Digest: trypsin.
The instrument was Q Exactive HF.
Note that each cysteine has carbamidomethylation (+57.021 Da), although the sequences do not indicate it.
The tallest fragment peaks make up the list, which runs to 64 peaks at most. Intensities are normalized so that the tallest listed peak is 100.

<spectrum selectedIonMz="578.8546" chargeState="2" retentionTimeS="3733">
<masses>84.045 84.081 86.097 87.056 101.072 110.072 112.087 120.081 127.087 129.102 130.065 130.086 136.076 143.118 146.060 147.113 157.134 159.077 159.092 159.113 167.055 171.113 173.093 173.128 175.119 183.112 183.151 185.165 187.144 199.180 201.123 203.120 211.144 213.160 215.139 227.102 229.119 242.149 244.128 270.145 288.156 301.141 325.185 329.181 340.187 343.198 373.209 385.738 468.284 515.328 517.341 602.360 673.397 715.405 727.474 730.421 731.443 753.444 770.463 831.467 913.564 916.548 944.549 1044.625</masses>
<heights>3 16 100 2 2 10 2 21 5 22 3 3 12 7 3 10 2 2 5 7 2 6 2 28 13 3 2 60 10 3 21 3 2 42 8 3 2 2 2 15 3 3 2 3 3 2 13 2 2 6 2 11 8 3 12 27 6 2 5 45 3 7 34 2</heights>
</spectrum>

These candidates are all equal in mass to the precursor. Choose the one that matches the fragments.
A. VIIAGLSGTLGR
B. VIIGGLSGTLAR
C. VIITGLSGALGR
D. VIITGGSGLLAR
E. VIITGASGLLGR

E, which is VIITGASGLLGR. A count of matched b and y ions gives 4 for A, 4 for B, 6 for C, 6 for D and 8 for E.

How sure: 0.99
Peak assignments: imm. L/I at 86.097 | imm. R-NH3 at 112.087 | int(GL-CO) at 143.118 | int(TG) at 159.077 | int(GL) at 171.113 | y1 at 175.119 | a2 at 185.165 | int(IT-CO) at 187.144 | b2 at 213.160 | int(IT) at 215.139 | int(ASGL) at 329.181 | int(ITGA) at 343.198 | y5 at 515.328 | y6 at 602.360 | y7 at 673.397 | y8 at 730.421 | y9 at 831.467 | y10 at 944.549